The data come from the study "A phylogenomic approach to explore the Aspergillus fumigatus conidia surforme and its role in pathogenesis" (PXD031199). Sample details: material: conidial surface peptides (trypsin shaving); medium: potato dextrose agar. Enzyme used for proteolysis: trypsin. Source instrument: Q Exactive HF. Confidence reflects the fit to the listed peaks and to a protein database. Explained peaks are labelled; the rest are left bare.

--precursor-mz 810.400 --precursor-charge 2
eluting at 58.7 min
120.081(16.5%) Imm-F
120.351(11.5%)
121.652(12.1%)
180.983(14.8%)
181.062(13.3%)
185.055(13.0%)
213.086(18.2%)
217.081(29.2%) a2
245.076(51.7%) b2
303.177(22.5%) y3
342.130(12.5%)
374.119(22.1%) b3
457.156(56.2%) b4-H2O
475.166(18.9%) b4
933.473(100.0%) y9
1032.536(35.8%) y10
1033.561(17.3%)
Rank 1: DEETLVPLFASDAGR
Probability correct: 0.45
Alternative assignments: DEETIVPLFASDAGR (prob. 0.45)
The sequence fits with Ile and with Leu.
Precursor neutral mass: 1618.785 Da